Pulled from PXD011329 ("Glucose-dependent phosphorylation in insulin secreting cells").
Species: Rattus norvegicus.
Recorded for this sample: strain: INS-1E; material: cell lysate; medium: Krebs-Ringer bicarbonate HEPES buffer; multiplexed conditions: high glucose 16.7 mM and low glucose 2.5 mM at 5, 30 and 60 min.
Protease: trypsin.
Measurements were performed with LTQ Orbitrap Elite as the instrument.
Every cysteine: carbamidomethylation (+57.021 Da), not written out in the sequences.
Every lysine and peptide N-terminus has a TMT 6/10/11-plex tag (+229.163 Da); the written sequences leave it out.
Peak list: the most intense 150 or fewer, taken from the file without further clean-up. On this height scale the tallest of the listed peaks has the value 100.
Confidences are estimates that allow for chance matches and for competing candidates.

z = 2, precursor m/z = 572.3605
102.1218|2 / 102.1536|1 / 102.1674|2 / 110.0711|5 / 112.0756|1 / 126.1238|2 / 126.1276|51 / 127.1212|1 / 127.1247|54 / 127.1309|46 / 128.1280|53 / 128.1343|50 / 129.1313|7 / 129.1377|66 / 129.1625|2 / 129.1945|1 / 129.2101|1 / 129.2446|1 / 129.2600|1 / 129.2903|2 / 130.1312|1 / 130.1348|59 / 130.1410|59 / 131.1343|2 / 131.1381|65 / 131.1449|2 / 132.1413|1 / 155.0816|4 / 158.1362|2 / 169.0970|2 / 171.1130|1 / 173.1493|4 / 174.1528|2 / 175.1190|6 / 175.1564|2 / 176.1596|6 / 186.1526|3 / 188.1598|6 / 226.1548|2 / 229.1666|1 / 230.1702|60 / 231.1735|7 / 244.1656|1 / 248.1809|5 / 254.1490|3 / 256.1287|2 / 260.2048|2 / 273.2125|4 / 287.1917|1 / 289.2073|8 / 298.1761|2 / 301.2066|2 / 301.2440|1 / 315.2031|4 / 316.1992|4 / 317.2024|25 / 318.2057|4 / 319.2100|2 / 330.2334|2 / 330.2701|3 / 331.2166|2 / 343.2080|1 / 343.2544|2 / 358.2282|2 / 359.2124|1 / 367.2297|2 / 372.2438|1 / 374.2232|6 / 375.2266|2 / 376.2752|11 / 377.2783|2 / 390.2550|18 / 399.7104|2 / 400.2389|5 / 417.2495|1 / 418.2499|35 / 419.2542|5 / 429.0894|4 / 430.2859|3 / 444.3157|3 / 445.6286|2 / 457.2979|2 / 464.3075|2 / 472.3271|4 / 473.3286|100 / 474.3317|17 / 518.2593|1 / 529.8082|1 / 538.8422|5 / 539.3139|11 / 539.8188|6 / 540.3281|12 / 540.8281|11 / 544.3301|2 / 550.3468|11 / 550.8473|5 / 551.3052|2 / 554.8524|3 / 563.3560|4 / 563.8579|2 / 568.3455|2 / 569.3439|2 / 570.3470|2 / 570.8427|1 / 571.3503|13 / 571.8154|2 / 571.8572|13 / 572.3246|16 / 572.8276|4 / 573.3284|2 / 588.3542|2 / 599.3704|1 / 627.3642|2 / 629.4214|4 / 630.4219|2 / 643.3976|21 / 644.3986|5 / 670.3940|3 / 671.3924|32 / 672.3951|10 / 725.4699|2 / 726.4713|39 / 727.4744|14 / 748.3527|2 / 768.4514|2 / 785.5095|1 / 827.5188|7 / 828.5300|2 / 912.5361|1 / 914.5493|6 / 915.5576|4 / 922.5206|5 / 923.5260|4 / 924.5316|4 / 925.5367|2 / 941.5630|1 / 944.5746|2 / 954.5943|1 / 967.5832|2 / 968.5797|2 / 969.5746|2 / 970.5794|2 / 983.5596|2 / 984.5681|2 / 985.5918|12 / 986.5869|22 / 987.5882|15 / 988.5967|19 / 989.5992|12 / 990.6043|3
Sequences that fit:
1. STPGVPK | high
Modifications: only the fixed ones
Theoretical neutral mass: 1142.7065 Da
Precursor neutral mass: 1142.706 Da
Order taken from the database: G4-V5
Identified fragments: 126.1238 (reporter); 126.1276 (reporter); 127.1212 (reporter); 127.1247 (reporter); 127.1309 (reporter); 128.1280 (reporter); 128.1343 (reporter); 129.1313 (reporter); 129.1377 (reporter); 130.1312 (reporter); 130.1348 (reporter); 130.1410 (reporter); 131.1343 (reporter); 131.1381 (reporter); 131.1449 (reporter); 132.1413 (reporter iso1); 155.0816 (internal PG); 230.1702 (whole tag); 231.1735 (whole tag iso1); 254.1490 (internal PGV); 256.1287 (internal TPG); 289.2073 (a1); 317.2024 (b1); 318.2057 (b1 iso1); 376.2752 (y1); 377.2783 (y1 iso1); 390.2550 (a2); 400.2389 (b2-18); 418.2499 (b2); 419.2542 (b2 iso1); 473.3286 (y2); 474.3317 (y2 iso1); 563.3560 (p-18(2+)); 563.8579 (p-18(2+) iso1); 629.4214 (y4); 630.4219 (y4 iso1); 643.3976 (a5); 644.3986 (a5 iso1); 671.3924 (b5); 672.3951 (b5 iso1); 726.4713 (y5); 727.4744 (y5 iso1); 768.4514 (b6); 827.5188 (y6)